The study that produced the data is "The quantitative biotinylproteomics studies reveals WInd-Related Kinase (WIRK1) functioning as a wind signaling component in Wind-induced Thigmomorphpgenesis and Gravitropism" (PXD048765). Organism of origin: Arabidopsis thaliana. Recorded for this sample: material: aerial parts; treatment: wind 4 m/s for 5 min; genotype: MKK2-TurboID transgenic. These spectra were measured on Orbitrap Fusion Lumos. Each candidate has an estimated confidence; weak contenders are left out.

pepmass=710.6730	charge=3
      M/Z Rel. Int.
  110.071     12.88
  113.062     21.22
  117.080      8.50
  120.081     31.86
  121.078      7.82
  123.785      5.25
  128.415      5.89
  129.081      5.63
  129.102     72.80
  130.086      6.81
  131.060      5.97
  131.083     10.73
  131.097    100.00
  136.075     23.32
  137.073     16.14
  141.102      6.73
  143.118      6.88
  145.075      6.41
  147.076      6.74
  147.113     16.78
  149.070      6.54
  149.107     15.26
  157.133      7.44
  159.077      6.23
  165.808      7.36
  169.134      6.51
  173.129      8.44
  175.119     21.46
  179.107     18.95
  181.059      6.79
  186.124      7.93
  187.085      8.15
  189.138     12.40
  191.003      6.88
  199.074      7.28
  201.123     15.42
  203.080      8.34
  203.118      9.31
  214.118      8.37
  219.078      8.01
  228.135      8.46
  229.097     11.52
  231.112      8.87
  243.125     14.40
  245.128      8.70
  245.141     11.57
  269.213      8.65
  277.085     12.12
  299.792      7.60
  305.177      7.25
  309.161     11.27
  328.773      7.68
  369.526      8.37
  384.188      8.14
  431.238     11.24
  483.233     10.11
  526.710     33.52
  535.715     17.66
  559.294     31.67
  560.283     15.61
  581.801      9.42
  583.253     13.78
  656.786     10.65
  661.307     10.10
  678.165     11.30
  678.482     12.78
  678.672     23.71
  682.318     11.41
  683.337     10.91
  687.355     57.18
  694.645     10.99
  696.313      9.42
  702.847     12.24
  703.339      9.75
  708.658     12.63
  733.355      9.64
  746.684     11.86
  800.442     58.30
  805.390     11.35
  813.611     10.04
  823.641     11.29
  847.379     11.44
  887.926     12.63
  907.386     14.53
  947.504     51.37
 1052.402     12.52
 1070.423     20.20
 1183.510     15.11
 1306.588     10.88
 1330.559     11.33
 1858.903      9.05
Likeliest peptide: M(ox)EPQHSEQSLFLQQQQR - 99%
Modified residues: oxidation on M1
Monoisotopic mass: 2128.9960 Da
Mass error: +0.5 ppm
Bond coverage: 8 of 16
Source protein: Transcriptional corepressor SEUSS (SEU, Q8W234)
Organism: Arabidopsis thaliana
Interpreted peaks: 110.071 imm H, 120.081 imm F, 175.119 y1, 277.085 b2, 431.238 y3, 526.710 b9-H2O++, 535.715 b9++, 559.294 y4, 583.253 b10-H2O++, 656.786 b11-H2O++, 687.355 y5, 800.442 y6, 947.504 y7, 1052.402 b9-H2O, 1070.423 b9, 1183.510 b10, 1330.559 b11